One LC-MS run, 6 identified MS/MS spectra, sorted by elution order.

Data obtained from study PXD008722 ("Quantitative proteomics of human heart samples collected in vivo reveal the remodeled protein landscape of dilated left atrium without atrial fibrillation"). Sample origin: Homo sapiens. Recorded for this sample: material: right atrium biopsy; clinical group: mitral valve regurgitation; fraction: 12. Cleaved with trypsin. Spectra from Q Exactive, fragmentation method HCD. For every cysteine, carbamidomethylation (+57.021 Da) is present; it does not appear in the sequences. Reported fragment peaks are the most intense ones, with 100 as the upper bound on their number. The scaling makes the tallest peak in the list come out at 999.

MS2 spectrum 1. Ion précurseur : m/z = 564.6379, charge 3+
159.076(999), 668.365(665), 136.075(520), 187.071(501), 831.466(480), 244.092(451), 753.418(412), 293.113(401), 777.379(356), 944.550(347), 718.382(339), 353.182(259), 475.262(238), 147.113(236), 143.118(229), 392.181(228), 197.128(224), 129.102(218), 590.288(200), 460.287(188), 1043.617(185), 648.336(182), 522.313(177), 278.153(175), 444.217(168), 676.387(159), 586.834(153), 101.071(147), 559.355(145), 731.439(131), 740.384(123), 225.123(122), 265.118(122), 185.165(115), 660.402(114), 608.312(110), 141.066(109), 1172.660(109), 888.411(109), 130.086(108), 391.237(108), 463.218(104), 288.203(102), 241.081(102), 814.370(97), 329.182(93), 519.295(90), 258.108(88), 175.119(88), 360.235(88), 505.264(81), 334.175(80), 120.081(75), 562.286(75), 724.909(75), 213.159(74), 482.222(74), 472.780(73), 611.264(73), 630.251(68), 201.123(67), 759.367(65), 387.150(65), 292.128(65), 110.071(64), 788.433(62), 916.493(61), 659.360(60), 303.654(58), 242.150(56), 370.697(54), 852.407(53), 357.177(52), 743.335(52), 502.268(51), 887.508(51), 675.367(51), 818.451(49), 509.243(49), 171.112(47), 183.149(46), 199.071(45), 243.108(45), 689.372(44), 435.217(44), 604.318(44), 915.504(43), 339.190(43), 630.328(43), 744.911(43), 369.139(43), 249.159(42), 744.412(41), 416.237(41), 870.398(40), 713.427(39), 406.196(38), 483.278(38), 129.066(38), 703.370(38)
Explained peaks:
147.113: y1 +K
360.235: y3 +RG
475.262: y4 +D
590.288: y5 +D
718.382: y6 +K
831.466: y7 +L
416.237: y7++
944.550: y8 +I
472.780: y8++
1043.617: y9 +V
522.313: y9++
1172.660: y10 +E
586.834: y10++
668.365: y11++ +Y
724.909: y12++ +I
753.418: y13++ +G
187.071: b2 +DA
244.092: b3 +G
357.177: b4 +I
129.102: y1-H2O
130.086: y1-NH3
659.360: y11-H2O++
744.412: y13-H2O++
744.911: y13-NH3++
159.076: a2
329.182: a4
101.071: int(AG-CO)
129.066: int(AG)
143.118: int(GI-CO)
171.112: int(GI)
185.165: int(VI-CO)
213.159: int(VI)
242.150: int(AGI)
265.118: int(YE-CO)
293.113: int(YE)
334.175: int(GIY)
392.181: int(YEV)
406.196: int(IYE)
463.218: int(GIYE)
505.264: int(IYEV)
136.075: Y immonium
Assignment: DAGIYEVILKDDRGK, 0.99
Modified residues: none; Backbone bonds with an ion: 12 of 14; Protein's organism: Homo sapiens

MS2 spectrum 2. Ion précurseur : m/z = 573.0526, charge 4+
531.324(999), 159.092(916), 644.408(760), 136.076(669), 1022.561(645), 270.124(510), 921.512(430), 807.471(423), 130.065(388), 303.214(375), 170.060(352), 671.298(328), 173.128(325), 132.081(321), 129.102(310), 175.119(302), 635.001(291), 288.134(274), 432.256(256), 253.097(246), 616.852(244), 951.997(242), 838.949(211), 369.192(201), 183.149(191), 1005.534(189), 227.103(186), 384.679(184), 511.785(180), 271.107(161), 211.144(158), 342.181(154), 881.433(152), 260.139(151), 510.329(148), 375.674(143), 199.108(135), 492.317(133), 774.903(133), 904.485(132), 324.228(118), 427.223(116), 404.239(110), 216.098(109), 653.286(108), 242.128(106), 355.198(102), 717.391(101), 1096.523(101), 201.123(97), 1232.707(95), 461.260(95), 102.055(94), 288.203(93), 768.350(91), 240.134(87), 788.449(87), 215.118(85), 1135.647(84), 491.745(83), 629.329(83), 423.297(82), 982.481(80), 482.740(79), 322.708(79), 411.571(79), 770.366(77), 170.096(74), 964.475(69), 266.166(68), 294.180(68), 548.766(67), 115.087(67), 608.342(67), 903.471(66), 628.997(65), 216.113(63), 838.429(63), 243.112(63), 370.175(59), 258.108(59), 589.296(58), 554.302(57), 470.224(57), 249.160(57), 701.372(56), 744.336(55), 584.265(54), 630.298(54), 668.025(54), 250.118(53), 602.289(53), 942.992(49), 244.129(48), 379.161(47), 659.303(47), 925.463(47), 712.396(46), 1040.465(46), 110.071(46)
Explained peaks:
175.119: y1 +R
303.214: y2 +K
432.256: y3 +E
531.324: y4 +V
266.166: y4++
644.408: y5 +I
322.708: y5++
807.471: y6 +Y
404.239: y6++
921.512: y7 +N
461.260: y7++
1022.561: y8 +T
511.785: y8++
1135.647: y9 +I
1232.707: y10 +P
616.852: y10++
411.571: y10+++
717.391: y13++ +GGS
774.903: y14++ +D
838.949: y15++ +K
903.471: y16++ +E
951.997: y17++ +P
635.001: y17+++
668.025: y18+++ +V
288.134: b2 +WT
904.485: y7-NH3
1005.534: y8-NH3
608.342: y10-NH3++
942.992: y17-H2O++
270.124: b2-H2O
369.192: b3-H2O
1040.465: b10-NH3
260.139: a2
173.128: int(TV-CO)
183.149: int(PI-CO)
199.108: int(PE-CO)
201.123: int(TV)
211.144: int(PI)
216.098: int(TN)
227.103: int(PE)
244.129: int(KD)
355.198: int(PEK)
379.161: int(TNY)
470.224: int(PEKD)
584.265: int(PEKDGG)
589.296: int(PITNY)
102.055: E immonium
136.076: Y immonium
159.092: W immonium
Assignment: WTVPEKDGGSPITNYIVEKR, 0.99
Modified residues: none; Backbone bonds with an ion: 16 of 19; Protein's organism: Homo sapiens

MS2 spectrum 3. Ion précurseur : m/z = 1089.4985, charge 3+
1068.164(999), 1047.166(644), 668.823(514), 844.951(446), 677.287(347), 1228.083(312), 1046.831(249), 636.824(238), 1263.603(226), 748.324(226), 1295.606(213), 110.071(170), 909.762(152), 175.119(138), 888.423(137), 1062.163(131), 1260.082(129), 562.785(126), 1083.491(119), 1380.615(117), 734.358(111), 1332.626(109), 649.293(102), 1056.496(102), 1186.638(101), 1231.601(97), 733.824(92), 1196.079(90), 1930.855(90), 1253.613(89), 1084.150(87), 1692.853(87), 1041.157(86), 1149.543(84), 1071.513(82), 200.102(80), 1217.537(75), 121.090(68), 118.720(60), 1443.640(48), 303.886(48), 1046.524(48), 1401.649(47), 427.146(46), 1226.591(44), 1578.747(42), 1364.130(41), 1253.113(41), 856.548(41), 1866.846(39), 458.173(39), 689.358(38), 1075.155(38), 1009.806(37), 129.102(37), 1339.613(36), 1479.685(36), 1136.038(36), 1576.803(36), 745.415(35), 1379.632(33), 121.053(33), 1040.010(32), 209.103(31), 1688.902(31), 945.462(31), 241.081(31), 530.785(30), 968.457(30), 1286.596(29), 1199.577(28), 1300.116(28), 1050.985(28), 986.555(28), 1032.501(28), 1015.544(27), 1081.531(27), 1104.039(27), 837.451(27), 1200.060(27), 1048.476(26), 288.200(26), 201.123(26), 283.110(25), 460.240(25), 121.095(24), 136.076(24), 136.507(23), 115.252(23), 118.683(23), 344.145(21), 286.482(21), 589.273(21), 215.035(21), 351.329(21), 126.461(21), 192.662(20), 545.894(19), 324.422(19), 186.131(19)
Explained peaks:
175.119: y1 +R
288.200: y2 +I
968.457: y7
562.785: y8++ +R
668.823: y10++ +PD
1050.985: y17++
1260.082: y21++
1295.606: y22++ +A
1364.130: y23++ +H
241.081: b2 +(-17.03)-QE
427.146: b4 +EG
677.287: b6 +LH
748.324: b7 +A
1930.855: b18
530.785: y8-CH4SO++
636.824: y10-CH4SO++
1228.083: y21-CH4SO++
1263.603: y22-CH4SO++
1286.596: y22-H2O++
1866.846: b18-CH4SO
649.293: a6
1068.164: prec-CH4SO+++
1083.491: prec-H2O+++
110.071: H immonium
136.076: Y immonium
Assignment: (-17.03)-QEEGLHAGTM(+15.99)LTTFTAQDPDRYM(+15.99)QQNIR, 0.90
Modified residues: cyclisation to pyroglutamate on the N-terminus, oxidation on M10 and oxidation on M23; Backbone bonds with an ion: 11 of 27; Protein's organism: Homo sapiens

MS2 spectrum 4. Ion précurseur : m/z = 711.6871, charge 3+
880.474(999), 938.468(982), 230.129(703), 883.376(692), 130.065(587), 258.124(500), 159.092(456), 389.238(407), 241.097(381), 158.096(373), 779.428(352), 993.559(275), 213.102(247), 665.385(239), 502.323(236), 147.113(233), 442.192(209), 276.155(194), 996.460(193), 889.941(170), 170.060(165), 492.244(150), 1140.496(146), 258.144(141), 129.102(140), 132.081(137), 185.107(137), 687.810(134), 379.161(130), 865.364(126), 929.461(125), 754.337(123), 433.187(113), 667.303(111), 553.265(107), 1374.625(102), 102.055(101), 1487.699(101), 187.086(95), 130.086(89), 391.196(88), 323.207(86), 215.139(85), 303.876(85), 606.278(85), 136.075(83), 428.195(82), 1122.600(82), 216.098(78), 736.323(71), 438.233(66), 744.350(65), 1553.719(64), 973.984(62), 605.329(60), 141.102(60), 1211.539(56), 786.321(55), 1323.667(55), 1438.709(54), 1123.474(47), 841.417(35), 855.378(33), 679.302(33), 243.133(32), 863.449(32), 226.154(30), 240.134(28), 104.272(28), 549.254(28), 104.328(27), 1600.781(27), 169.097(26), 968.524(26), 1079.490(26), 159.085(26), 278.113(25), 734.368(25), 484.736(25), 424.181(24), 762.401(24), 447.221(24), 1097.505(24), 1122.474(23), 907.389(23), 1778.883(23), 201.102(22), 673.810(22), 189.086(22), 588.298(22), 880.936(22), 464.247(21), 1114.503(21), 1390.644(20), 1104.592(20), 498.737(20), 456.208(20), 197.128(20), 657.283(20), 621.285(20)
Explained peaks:
147.113: y1 +K
276.155: y2 +E
389.238: y3 +L
502.323: y4 +I
665.385: y5 +Y
779.428: y6 +N
880.474: y7 +T
993.559: y8 +I
1122.600: y9 +E
1323.667: y12 +GGS
1438.709: y13 +D
1553.719: y14 +D
841.417: y15++ +K
1778.883: y16 +P
889.941: y16++
938.468: y17++ +P
973.984: y18++ +A
258.124: b2 +WA
1140.496: b11
929.461: b17++
129.102: y1-H2O
130.086: y1-NH3
258.144: y2-H2O
762.401: y6-NH3
863.449: y7-NH3
1104.592: y9-H2O
880.936: y16-H2O++
907.389: b9-NH3
1122.474: b11-H2O
1123.474: b11-NH3
230.129: a2
141.102: int(AP-CO)
169.097: int(AP)
197.128: int(IT-H2O)
215.139: int(IT)
216.098: int(TN)
226.154: int(PK)
243.133: int(EI)
278.113: int(NY)
323.207: int(PPK)
379.161: int(TNY)
391.196: int(NYI)
438.233: int(PPKD)
456.208: int(PKDD)
492.244: int(ITNY)
553.265: int(PPKDD)
102.055: E immonium
136.075: Y immonium
159.092: W immonium
Assignment: WAPPKDDGGSEITNYILEK, 0.99
Modified residues: none; Backbone bonds with an ion: 16 of 18; Protein's organism: Homo sapiens

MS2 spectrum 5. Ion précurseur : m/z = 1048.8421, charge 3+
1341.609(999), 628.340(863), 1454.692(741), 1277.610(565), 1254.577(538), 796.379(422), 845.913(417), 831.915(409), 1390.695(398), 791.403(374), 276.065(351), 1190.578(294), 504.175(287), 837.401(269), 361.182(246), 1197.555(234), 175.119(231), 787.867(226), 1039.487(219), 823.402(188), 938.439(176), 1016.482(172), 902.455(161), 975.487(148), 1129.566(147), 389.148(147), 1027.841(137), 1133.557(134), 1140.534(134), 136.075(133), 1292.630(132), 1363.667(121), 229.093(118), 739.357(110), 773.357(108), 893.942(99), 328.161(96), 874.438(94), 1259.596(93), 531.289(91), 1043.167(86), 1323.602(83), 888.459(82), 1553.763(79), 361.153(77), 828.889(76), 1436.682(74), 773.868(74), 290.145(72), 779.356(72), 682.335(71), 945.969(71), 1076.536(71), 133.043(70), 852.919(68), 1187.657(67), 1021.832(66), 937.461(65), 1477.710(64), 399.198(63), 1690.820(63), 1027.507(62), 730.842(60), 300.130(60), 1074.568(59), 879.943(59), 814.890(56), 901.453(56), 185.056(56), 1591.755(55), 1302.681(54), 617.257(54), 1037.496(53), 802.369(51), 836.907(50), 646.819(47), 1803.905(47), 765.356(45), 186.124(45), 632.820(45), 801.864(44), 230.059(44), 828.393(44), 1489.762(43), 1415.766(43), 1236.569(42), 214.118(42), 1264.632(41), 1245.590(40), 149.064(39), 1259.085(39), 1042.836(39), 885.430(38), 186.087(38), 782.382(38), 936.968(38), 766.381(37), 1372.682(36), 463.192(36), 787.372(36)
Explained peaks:
175.119: y1 +R
290.145: y2 +D
361.182: y3 +A
531.289: y5 +GI
628.340: y6 +P
791.403: y7 +Y
938.439: y8 +M(+15.99)
1039.487: y9 +T
1140.534: y10 +T
1197.555: y11 +G
1254.577: y12 +G
1341.609: y13 +S
1454.692: y14 +L
1553.763: y15 +V
1264.632: y23++
276.065: b2 +CD
389.148: b3 +I
504.175: b4 +D
617.257: b5 +I
773.357: b6 +R
901.453: b7 +K
1016.482: b8 +D
1129.566: b9 +L
1292.630: b10 +Y
646.819: b10++
1363.667: b11 +A
682.335: b11++
1477.710: b12 +N
739.357: b12++
1591.755: b13 +N
796.379: b13++
1690.820: b14 +V
845.913: b14++
1803.905: b15 +L
902.455: b15++
945.969: b16++ +S
1259.085: b22++
874.438: y8-CH4SO
975.487: y9-CH4SO
1076.536: y10-CH4SO
1133.557: y11-CH4SO
1190.578: y12-CH4SO
1236.569: y12-H2O
1277.610: y13-CH4SO
1323.602: y13-H2O
1390.695: y14-CH4SO
1436.682: y14-H2O
1489.762: y15-CH4SO
730.842: b12-NH3++
787.372: b13-H2O++
787.867: b13-NH3++
836.907: b14-H2O++
837.401: b14-NH3++
893.942: b15-NH3++
936.968: b16-H2O++
937.461: b16-NH3++
133.043: a1
361.153: a3
1027.507: prec-CH4SO+++
1042.836: prec-H2O+++
1043.167: prec-NH3+++
186.087: int(AN)
186.124: int(NV-CO)
214.118: int(NV)
229.093: int(NN)
300.130: int(ANN)
328.161: int(NNV)
399.198: int(ANNV)
463.192: int(YANN)
136.075: Y immonium
1027.841: prec-CH4SO+++ M+1
1259.596: b22++ M+1
Assignment: CDIDIRKDLYANNVLSGGTTM(+15.99)YPGIADR, 0.99
Modified residues: oxidation on M21; Backbone bonds with an ion: 25 of 27

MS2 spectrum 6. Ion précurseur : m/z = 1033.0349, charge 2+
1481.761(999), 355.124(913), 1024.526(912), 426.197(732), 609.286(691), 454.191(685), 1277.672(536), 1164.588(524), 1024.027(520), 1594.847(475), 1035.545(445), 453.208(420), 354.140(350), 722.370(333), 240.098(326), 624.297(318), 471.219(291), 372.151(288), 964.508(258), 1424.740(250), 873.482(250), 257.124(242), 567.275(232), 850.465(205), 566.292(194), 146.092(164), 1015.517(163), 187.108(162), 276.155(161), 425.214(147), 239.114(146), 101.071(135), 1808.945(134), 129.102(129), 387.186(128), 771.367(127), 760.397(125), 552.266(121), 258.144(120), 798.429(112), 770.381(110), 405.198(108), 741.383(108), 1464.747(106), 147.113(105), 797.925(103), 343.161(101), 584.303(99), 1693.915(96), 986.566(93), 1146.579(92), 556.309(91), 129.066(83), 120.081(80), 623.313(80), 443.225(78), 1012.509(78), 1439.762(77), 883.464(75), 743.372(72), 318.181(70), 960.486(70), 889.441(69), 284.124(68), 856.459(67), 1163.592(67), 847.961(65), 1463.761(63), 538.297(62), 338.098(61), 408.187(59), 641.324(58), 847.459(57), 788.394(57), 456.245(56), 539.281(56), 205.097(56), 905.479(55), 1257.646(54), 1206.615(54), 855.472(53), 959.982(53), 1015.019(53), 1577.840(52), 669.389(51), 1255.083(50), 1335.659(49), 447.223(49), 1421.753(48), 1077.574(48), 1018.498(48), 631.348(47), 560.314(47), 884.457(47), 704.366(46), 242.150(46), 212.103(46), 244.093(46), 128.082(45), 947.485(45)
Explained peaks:
147.113: y1 +K
276.155: y2 +E
405.198: y3 +E
552.266: y4 +F
609.286: y5 +G
722.370: y6 +I
850.465: y7 +K
964.508: y8 +N
1035.545: y9 +A
1164.588: y10 +E
1277.672: y11 +L
1424.740: y12 +F
1481.761: y13 +G
741.383: y13++
1594.847: y14 +L
797.925: y14++
1693.915: y15 +V
847.459: y15++
1808.945: y16 +D
257.124: b2 +QQ
372.151: b3 +D
471.219: b4 +V
584.303: b5 +L
641.324: b6 +G
788.394: b7 +F
959.982: b17++
129.102: y1-H2O
258.144: y2-H2O
387.186: y3-H2O
704.366: y6-H2O
947.485: y8-NH3
1146.579: y10-H2O
1463.761: y13-H2O
1464.747: y13-NH3
960.486: y17-NH3++
239.114: b2-H2O
240.098: b2-NH3
354.140: b3-H2O
355.124: b3-NH3
453.208: b4-H2O
454.191: b4-NH3
566.292: b5-H2O
567.275: b5-NH3
623.313: b6-H2O
624.297: b6-NH3
770.381: b7-H2O
771.367: b7-NH3
883.464: b8-H2O
884.457: b8-NH3
1012.509: b9-H2O
1439.762: b13-NH3
101.071: a1
443.225: a4
556.309: a5
760.397: a7
1024.027: prec-H2O++
1024.526: prec-NH3++
205.097: int(GF)
244.093: int(QD)
318.181: int(LGF)
343.161: int(QDV)
447.223: int(GFLE)
456.245: int(QDVL)
120.081: F immonium
798.429: y14++ M+1
847.961: y15++ M+1
Assignment: QQDVLGFLEANKIGFEEK, 0.99
Modified residues: none; Backbone bonds with an ion: 16 of 17; Protein's organism: Homo sapiens